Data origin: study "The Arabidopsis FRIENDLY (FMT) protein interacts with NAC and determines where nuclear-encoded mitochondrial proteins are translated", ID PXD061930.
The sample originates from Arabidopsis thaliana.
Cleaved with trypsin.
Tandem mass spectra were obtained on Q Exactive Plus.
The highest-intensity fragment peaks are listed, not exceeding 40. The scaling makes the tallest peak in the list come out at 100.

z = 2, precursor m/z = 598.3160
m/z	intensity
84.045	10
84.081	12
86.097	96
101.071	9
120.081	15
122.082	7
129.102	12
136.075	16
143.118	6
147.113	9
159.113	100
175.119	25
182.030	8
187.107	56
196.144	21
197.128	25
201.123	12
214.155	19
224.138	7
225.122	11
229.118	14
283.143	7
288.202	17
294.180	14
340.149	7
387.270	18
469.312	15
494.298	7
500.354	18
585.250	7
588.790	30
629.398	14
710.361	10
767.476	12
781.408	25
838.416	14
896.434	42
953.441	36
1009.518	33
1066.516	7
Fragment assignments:
y(1)+: 147.113
y(2)+: 294.180
y(4)+: 494.298
y(7)+: 781.408
y(8)+: 896.434
y(9)+: 1009.518
b(2)+: 187.107
y(1)-H2O+: 129.102
a(2)+: 159.113
internal TV: 201.123
internal ID: 229.118
immonium E-H2O: 84.045
immonium K-NH3: 84.081
immonium L/I: 86.097
immonium F: 120.081
Suggested sequence: SVIDASETVFK (confidence 99%)
PTMs: none; Chemical formula: C53H86N12O19; Intensity explained: 56%; Cleavages seen: 6 of 10; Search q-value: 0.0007; Termini: one end was not made by the enzyme